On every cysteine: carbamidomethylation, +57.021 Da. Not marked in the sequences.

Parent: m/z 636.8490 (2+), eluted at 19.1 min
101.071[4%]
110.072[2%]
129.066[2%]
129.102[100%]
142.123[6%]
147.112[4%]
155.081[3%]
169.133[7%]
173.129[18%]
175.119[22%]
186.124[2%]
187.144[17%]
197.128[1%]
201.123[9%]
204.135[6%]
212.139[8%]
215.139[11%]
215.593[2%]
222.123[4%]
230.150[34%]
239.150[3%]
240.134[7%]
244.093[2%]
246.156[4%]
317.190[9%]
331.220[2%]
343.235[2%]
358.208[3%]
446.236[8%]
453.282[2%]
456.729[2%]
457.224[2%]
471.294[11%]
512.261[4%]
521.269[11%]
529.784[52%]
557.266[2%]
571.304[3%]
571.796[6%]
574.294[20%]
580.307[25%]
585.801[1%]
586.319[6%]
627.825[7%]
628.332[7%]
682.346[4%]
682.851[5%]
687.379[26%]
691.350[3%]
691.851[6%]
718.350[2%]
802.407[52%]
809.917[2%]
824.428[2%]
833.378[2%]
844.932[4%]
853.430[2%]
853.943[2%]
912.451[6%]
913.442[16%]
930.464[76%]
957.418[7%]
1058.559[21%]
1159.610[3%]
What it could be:
1. ITKQDIQEAAR [very high, 99%]
Molecular formula: C53H93N17O19
Error: +0.1 ppm
Intensity explained: 68%
Bonds covered: 10 of 10
Protein match: Dihydrolipoamide acetyltransferase component of pyruvate dehydrogenase complex (sucB, Q0RFF3)
Location: 201-211
Taxon: Frankia alni
Measured neutral mass: 1271.683 Da
Order not shown by the fragments: none
Fragment annotation:
101.071[4%] Imm-Q
110.072[2%] unknown
129.066[2%] unknown
129.102[100%] unknown
142.123[6%] unknown
147.112[4%] unknown
155.081[3%] unknown
169.133[7%] unknown
173.129[18%] unknown
175.119[22%] y1
186.124[2%] unknown
187.144[17%] a2
197.128[1%] b2-H2O
201.123[9%] unknown
204.135[6%] unknown
212.139[8%] internal-TK-H2O
215.139[11%] b2
215.593[2%] unknown
222.123[4%] unknown
230.150[34%] internal-TK
239.150[3%] unknown
240.134[7%] unknown
244.093[2%] internal-QD
246.156[4%] y2
317.190[9%] y3
331.220[2%] unknown
343.235[2%] b3
358.208[3%] internal-TKQ
446.236[8%] y4
453.282[2%] b4-H2O
456.729[2%] y8-H2O 2+
457.224[2%] y8-NH3 2+
471.294[11%] b4
512.261[4%] unknown
521.269[11%] y9-NH3 2+
529.784[52%] y9 2+
557.266[2%] y5-NH3
571.304[3%] y10-H2O 2+
571.796[6%] y10-NH3 2+
574.294[20%] y5
580.307[25%] y10 2+
585.801[1%] unknown
586.319[6%] b5
627.825[7%] unknown
628.332[7%] parent-NH3 2+
682.346[4%] unknown
682.851[5%] unknown
687.379[26%] y6
691.350[3%] unknown
691.851[6%] unknown
718.350[2%] unknown
802.407[52%] y7
809.917[2%] unknown
824.428[2%] unknown
833.378[2%] unknown
844.932[4%] unknown
853.430[2%] unknown
853.943[2%] unknown
912.451[6%] y8-H2O
913.442[16%] y8-NH3
930.464[76%] y8
957.418[7%] unknown
1058.559[21%] y9
1159.610[3%] y10

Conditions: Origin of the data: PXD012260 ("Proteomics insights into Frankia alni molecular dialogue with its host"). Origin (species): Frankia alni ACN14a. Sample conditions: strain: ACN14a. Proteins were proteolysed with trypsin. Instrument for these spectra: Q Exactive.